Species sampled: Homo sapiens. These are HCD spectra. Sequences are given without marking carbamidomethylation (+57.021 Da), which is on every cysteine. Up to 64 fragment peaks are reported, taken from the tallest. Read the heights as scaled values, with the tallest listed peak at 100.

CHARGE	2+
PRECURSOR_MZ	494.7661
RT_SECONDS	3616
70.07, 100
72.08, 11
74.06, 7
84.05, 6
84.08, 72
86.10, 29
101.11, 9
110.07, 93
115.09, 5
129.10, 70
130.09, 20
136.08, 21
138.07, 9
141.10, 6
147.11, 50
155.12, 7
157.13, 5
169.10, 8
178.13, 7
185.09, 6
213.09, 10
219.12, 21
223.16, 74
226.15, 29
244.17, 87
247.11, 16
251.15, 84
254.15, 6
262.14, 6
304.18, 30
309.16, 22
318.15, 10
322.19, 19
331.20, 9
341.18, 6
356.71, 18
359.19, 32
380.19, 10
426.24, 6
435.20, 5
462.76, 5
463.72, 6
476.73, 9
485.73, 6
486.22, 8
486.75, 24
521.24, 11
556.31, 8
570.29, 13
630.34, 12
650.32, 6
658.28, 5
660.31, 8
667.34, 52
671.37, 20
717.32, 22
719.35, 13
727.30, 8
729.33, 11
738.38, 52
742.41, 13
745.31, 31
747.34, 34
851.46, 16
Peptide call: HLAPPNPDK 0.99
Modifications: none
Elemental formula: C44H69N13O13
Calculated monoisotopic mass: 987.5138 Da
Bonds covered: 7 of 8
Source protein: Calcipressin-1 (RCAN1, P53805)
Protein positions: 150-158
Observed mass: 987.518 Da
Peaks accounted for: 70.07 is Imm-P; 84.08 is Imm-K-17; 86.10 is Imm-L/I; 101.11 is Imm-K; 110.07 is Imm-H; 129.10 is y1-18; 130.09 is y1-17; 141.10 is internal AP-28; 147.11 is y1; 169.10 is internal AP; 185.09 is internal PD-28; 213.09 is internal PD; 223.16 is a2; 251.15 is b2; 262.14 is y2; 304.18 is b3-18; 309.16 is internal PPN; 322.19 is b3; 359.19 is y3; 380.19 is internal APPN; 426.24 is y8^2+; 521.24 is internal PPNPD; 570.29 is y5; 630.34 is b6; 650.32 is y6-17; 667.34 is y6; 738.38 is y7; 851.46 is y8